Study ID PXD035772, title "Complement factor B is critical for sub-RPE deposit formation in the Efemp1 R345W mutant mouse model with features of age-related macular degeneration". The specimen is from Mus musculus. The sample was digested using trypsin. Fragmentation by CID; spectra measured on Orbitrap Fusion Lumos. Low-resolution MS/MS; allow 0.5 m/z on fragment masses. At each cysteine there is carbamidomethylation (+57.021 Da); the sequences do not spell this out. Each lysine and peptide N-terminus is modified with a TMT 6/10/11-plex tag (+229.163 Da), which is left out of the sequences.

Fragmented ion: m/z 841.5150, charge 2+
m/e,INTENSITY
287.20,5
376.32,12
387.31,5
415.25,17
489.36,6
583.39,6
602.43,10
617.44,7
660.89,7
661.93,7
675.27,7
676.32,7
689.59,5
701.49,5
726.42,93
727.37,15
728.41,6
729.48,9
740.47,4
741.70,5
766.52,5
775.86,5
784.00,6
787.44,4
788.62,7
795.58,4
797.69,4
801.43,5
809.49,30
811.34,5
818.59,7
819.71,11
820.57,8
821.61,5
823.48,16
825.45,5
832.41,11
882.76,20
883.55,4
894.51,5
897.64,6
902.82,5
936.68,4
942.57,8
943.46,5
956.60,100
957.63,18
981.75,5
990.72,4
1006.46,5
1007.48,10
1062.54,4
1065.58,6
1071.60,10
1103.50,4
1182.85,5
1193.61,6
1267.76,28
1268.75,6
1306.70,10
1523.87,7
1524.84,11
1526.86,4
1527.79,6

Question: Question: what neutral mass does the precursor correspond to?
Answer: Subtract 1.00728 from the m/z and multiply the result by 2: 1681.015 Da.

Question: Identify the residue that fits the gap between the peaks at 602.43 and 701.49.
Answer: Taking the difference yields 99.06, in agreement with valine (V), residue mass 99.07.

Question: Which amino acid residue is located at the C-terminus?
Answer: The residue is lysine (K).

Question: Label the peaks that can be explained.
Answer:
- y1, 376.32
- y2, 489.36
- y3, 602.43
- y4, 701.49
- y5, 788.62
- y7, 956.60
- y8, 1071.60
- y10, 1267.76
- b1, 287.20
- b2, 415.25
- b5, 726.42
- b6, 823.48
- b7, 894.51
- b10, 1193.61
- b11, 1306.70
- b9-18, 1062.54
- a2, 387.31
- a4, 583.39
- parent-18^2, 832.41
- b5 13C, 727.37
- y7 13C, 957.63
- y10 13C, 1268.75

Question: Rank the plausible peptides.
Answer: GQPVDPASVLLK, probability 99%

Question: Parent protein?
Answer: Ataxin-1 (Atxn1, P54254), residues 674 to 685.